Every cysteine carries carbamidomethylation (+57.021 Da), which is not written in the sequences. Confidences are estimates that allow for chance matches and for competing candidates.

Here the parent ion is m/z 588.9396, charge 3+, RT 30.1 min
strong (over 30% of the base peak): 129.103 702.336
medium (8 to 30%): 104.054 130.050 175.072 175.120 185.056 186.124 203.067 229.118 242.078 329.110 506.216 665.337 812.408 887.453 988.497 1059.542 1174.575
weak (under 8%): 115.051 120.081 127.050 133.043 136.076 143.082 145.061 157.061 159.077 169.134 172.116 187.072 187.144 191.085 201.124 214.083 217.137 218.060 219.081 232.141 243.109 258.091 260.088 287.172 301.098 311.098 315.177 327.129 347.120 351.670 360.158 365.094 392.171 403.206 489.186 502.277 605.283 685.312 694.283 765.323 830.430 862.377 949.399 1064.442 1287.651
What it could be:
1. DSGSMIDATGKPVNGCR	99%
Formula: C69H117N23O27S2
Precursor error: +2.2 ppm
Cleavages seen: 14 of 16
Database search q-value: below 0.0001
Observed mass: 1763.797 Da
Ion assignments: 702.34 = y(6); 175.07 = a(2); 887.45 = y(8); 186.12 = internal-GK; 104.05 = Imm-M; 185.06 = b(2)-18; 242.08 = b(3)-18; 203.07 = b(2); 1059.54 = y(10); 988.50 = y(9); 1174.58 = y(11); 229.12 = internal-ID; 506.22 = y(4); 329.11 = b(4)-18; 175.12 = y(1); 685.31 = y(6)-17; 1287.65 = y(12); 187.07 = internal-DA; 127.05 = internal-SG-18; 830.43 = y(7); 605.28 = y(5); 133.04 = Imm-C(cam); 219.08 = internal-SM; 159.08 = internal-TG; 218.06 = internal-GC; 201.12 = internal-ID-28; 489.19 = y(4)-17; 347.12 = b(4); 392.17 = y(3); 360.16 = internal-MID; 145.06 = internal-SG; 287.17 = internal-TGK; 260.09 = b(3); 191.09 = internal-SM-28; 351.67 = y(6)^2

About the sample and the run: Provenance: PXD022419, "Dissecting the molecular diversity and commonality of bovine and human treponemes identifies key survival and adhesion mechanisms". Sample details: material: cell pellet. Digest: trypsin. The instrument in this experiment was Q Exactive.